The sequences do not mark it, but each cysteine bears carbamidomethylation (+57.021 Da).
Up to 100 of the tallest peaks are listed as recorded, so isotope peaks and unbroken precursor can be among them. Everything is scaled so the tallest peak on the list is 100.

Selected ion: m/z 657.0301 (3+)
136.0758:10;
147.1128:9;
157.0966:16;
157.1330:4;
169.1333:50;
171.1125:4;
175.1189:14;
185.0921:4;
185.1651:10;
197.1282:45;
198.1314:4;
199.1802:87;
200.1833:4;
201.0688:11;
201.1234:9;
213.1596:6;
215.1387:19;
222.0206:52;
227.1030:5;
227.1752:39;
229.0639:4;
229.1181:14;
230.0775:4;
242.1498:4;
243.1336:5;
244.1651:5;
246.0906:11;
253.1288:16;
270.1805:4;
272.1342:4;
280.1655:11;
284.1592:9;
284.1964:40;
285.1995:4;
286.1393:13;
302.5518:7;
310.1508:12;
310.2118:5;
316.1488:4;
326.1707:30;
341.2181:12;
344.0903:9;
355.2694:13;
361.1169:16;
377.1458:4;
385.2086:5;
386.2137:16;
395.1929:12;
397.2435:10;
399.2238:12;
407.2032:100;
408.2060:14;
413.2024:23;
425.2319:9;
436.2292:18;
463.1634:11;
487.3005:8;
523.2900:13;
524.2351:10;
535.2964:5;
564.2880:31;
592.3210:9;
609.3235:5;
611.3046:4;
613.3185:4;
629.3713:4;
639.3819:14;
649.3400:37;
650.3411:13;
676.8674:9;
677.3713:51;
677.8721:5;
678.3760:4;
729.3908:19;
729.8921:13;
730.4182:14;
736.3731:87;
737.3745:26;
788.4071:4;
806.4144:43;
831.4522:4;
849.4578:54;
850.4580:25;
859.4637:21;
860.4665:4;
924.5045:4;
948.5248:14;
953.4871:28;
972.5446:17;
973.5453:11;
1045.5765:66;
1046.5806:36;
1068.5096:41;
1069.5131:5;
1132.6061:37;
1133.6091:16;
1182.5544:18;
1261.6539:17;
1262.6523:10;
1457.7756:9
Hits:
  LIGVEPVESPVLSGGKPGPH [very high]
Modifications: none | Mass error: +0.2 ppm | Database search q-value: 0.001 | Source protein: Cysteine synthase (KK1_016302, A0A151T450) | Organism: Cajanus cajan | Termini: one end was not made by the enzyme | Order taken from the database: V4-E5, P6-V7, P19-H20
Peak identities: internal GV = 157.0966 | internal PV-CO = 169.1333 | internal IG = 171.1125 | internal SP = 185.0921 | internal VL-CO = 185.1651 | internal PV = 197.1282 | internal PV isotope = 198.1314 | a2+ = 199.1802 | a2+ isotope = 200.1833 | internal LS = 201.1234 | internal VL = 213.1596 | internal EP = 227.1030 | b2+ = 227.1752 | internal VE = 229.1181 | y2+ = 253.1288 | internal IGV = 270.1805 | internal SPV = 284.1592 | b3+ = 284.1964 | b3+ isotope = 285.1995 | internal GVE = 286.1393 | y3+ = 310.1508 | internal PVL = 310.2118 | internal VES = 316.1488 | internal VEP = 326.1707 | internal SPVL = 397.2435 | internal IGVE = 399.2238 | y4+ = 407.2032 | y4+ isotope = 408.2060 | internal PVES = 413.2024 | y9++ = 425.2319 | y11++ = 523.2900 | y5+ = 535.2964 | y6+ = 592.3210 | internal PVESPV = 609.3235 | y7+ = 649.3400 | y7+ isotope = 650.3411 | y15++ = 729.3908 | y15++ isotope = 729.8921 | y8+ = 736.3731 | y8+ isotope = 737.3745 | y9-H2O+ = 831.4522 | y9+ = 849.4578 | y9+ isotope = 850.4580 | b9+ = 924.5045 | y10+ = 948.5248 | y11+ = 1045.5765 | y11+ isotope = 1046.5806 | y12+ = 1132.6061 | y12+ isotope = 1133.6091 | y13+ = 1261.6539 | y13+ isotope = 1262.6523 | y15+ = 1457.7756

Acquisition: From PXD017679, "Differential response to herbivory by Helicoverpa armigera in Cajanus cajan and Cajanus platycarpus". Sample organism: Cajanus cajan. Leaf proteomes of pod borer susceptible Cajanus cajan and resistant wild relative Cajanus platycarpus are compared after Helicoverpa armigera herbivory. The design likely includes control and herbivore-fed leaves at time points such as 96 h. The sample: material: leaf. The protease used was trypsin. The instrument was Q Exactive HF.